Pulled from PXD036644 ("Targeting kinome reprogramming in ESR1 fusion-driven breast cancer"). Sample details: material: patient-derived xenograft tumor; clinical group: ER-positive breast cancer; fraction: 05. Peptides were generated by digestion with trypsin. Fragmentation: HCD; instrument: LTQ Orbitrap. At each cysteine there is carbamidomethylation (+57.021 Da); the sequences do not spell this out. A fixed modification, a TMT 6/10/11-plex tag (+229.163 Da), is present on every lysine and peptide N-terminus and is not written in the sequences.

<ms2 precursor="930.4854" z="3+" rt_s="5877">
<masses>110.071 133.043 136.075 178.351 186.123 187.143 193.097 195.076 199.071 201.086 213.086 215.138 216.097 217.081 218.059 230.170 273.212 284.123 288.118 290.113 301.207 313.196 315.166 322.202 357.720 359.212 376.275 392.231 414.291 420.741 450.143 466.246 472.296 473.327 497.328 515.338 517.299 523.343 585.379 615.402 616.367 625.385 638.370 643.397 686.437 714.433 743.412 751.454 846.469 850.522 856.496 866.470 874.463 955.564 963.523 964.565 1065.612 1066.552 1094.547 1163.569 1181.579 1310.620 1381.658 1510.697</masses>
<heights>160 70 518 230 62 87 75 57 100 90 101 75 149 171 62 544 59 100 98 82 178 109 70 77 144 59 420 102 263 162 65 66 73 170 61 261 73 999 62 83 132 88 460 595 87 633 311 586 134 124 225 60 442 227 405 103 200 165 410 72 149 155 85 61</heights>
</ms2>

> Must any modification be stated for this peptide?
Nope.

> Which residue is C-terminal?
It is lysine (K).

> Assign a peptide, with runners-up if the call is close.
{"ALTQACGYSEAETLTNVLDFK": "99%"}

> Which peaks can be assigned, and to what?
imm C(cam) 133.043
imm Y 136.075
LT-CO internal 187.143
SE-H2O internal 199.071
EA internal 201.086
LT internal 215.138
TN internal 216.097
SE internal 217.081
CG internal 218.059
tag ion 230.170
a1 273.212
SEA internal 288.118
b1 301.207
TNV internal 315.166
y1 376.275
b2 414.291
b3-H2O 497.328
b3 515.338
y2 523.343
a4 615.402
b4-H2O 625.385
y3 638.370
b4 643.397
a5 686.437
b5 714.433
y4 751.454
a6 846.469
y5 850.522
b6 874.463
y6 964.565
y7 1065.612
a8 1066.552
b8 1094.547
b9-H2O 1163.569
b9 1181.579
b10 1310.620
b11 1381.658
b12 1510.697

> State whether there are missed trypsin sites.
No missed cleavages.